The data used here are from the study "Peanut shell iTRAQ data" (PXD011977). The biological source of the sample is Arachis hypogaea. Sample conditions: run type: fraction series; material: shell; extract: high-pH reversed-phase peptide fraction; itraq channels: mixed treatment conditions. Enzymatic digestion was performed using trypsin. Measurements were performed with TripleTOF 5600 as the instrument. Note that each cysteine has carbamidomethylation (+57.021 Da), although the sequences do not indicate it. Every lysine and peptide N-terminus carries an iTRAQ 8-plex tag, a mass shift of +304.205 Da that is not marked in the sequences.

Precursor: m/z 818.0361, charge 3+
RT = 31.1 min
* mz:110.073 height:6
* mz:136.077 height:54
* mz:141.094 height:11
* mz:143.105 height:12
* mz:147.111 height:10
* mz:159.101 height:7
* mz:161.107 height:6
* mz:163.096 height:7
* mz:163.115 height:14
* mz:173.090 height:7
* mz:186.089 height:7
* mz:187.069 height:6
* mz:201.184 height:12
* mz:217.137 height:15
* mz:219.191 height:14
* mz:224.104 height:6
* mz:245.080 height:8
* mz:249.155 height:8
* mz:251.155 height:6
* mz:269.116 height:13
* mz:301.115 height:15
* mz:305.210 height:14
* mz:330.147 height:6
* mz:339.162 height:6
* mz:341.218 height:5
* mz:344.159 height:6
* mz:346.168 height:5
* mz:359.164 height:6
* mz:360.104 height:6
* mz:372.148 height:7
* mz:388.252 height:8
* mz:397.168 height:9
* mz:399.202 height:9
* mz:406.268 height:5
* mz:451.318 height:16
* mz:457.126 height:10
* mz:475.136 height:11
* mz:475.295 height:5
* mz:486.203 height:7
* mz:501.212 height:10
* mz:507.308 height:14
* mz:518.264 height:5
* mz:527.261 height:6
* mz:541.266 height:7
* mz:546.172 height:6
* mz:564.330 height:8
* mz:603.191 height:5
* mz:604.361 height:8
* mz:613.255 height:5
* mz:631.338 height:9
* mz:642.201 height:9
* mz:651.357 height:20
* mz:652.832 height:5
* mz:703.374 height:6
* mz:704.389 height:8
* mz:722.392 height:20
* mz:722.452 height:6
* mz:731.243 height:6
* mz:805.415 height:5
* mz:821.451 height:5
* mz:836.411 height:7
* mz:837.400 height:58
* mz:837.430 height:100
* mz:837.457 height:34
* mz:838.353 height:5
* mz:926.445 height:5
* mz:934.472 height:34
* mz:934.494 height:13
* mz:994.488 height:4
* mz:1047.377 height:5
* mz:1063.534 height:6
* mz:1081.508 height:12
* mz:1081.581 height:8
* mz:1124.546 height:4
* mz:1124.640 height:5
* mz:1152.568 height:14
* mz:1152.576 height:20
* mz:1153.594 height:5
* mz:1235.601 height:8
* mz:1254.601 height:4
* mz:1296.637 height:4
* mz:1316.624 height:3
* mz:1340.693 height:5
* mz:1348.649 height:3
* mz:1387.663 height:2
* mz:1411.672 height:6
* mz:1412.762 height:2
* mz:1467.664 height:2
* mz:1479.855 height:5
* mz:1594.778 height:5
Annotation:
269.116 → y2 +YS
406.268 → b1 +T
507.308 → b2 +T
564.330 → b3 +G
651.357 → b4 +S
722.392 → b5 +A
837.430 → b6 +D
934.472 → b7 +P
1152.576 → b9 +FA
704.389 → b5-H2O
1063.534 → b8-H2O
1235.601 → b10-H2O
301.115 → int GGAD
360.104 → int DED
136.077 → imm. Y
305.210 → tag ion
Top hit: TTGSADPFATSAGGADEDDLYS (90%)
Modified residues: only the fixed ones | Calculated monoisotopic mass: 2451.0868 Da | Intensity explained: 36% | Backbone bonds with an ion: 9 of 21 | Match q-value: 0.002 | Source protein: Cell division cycle protein 48 (Ahy_B03g068556, A0A445AAD7) | Position in protein: 785-806 | Taxon: Arachis hypogaea | Measured neutral mass: 2451.086 Da | Specificity: one end was not made by the enzyme